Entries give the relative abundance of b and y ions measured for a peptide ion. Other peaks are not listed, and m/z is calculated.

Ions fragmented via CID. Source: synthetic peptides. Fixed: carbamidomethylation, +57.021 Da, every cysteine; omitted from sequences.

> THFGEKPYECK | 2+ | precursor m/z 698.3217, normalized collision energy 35
239.114	38	b2
286.627	1	b5++
307.143	30	y2
386.182	35	b3
399.201	1	b7++
436.186	5	y3
443.204	3	b4
477.223	1	y7++
480.732	1	b8++
505.734	1	y8++
545.254	2	b9++
572.246	25	b5
579.268	26	y9++
599.249	5	y4
625.269	14	b10++
647.798	29	y10++
700.341	1	b6
797.394	1	b7
824.397	25	y6
953.440	6	y7
960.457	7	b8
1010.461	60	y8
1089.500	40	b9
1157.530	100	y9
1249.531	6	b10
1294.589	1	y10

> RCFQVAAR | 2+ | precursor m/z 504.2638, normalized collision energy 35
175.119	52	y1
246.156	5	y2
296.637	7	b4++
317.139	13	b2
317.193	13	y3
346.171	11	b5++
346.198	11	y6++
381.689	11	b6++
416.262	14	y4
417.208	8	b7++
426.213	20	y7++
464.207	15	b3
544.320	15	y5
592.266	26	b4
691.334	97	b5
691.389	97	y6
762.372	63	b6
833.409	100	b7
851.419	90	y7

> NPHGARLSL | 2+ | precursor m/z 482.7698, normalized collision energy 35
203.595	1	b4++
212.103	1	b2
219.134	1	y2
239.114	1	b5++
280.182	1	y5++
317.164	1	b6++
332.218	1	y3
349.162	1	b3
373.706	1	b7++
377.222	100	y7++
406.183	1	b4
417.222	1	b8++
425.748	1	y8++
477.220	1	b5
488.319	1	y4
559.356	1	y5
616.378	3	y6
633.322	1	b6
746.406	1	b7
753.437	1	y7
833.438	1	b8
850.489	1	y8

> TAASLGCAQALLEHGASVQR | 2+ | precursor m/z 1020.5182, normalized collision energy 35
303.178	2	y2
331.161	1	b4
402.246	5	y3
444.245	2	b5
489.278	16	y4
555.307	1	y10++
560.315	11	y5
590.825	1	y11++
617.337	65	y6
661.297	2	b7
690.373	2	y13++
712.354	1	b14++
732.334	4	b8
754.395	100	y7
770.388	10	y14++
798.899	27	y15++
855.441	23	y16++
860.393	7	b9
869.433	2	b18++
883.438	86	y8
898.957	36	y17++
931.430	10	b10
933.462	2	b19++
934.476	27	y18++
969.994	3	y19++
996.522	80	y9
1044.514	7	b11
1109.606	61	y10
1157.598	8	b12
1180.643	64	y11
1286.641	7	b13
1308.702	42	y12
1379.739	32	y13
1423.700	38	b14
1480.721	10	b15
1539.770	13	y14
1551.758	18	b16
1596.791	35	y15
1638.790	4	b17
1709.875	4	y16
1737.859	5	b18
1796.907	2	y17
1865.917	11	b19
1867.944	1	y18
1938.981	1	y19

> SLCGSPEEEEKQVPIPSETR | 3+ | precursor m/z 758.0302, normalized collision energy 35
276.167	1	y2
295.151	1	y5++
351.693	1	y6++
361.154	2	b3
400.219	9	y7++
405.209	1	y3
418.175	1	b4
449.753	1	y8++
492.241	1	y4
505.208	3	b5
513.783	1	y9++
577.830	2	y10++
589.294	16	y5
602.260	1	b6
642.351	1	y11++
687.796	10	b12++
702.378	1	y6
731.303	2	b7
737.330	76	b13++
771.394	1	y13++
799.431	100	y7
835.915	1	y14++
842.398	9	b15++
860.345	1	b8
884.442	16	y15++
898.499	3	y8
927.958	6	y16++
934.441	1	b17++
956.468	33	y17++
989.388	1	b9
998.962	2	b18++
1026.558	1	y9
1036.484	30	y18++
1118.431	2	b10
1154.653	1	y10
1246.526	1	b11
1283.695	1	y11
1374.584	1	b12
1412.738	1	y12
1473.653	5	b13
1683.789	1	b15

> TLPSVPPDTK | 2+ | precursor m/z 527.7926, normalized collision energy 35
215.139	3	b2
248.160	1	y2
279.150	1	y5++
312.192	1	b3
363.187	1	y3
372.200	1	y7++
399.224	1	b4
420.727	100	y8++
460.240	1	y4
477.269	1	y9++
498.292	4	b5
557.293	7	y5
595.345	1	b6
656.361	1	y6
743.393	1	y7
807.425	1	b8
840.446	12	y8
908.472	1	b9

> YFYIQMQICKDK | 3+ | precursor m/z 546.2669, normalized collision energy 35
262.140	1	y2
275.636	1	y4++
311.139	9	b2
332.178	1	y5++
396.208	1	y6++
461.728	2	y7++
474.202	2	b3
525.757	2	y8++
550.265	1	y4
582.299	4	y9++
587.286	1	b4
663.831	100	y10++
688.331	1	b10++
715.345	1	b5
737.365	15	y11++
745.844	1	b11++
791.408	1	y6
846.385	1	b6
922.448	1	y7
974.444	1	b7
1050.507	1	y8
1247.559	1	b9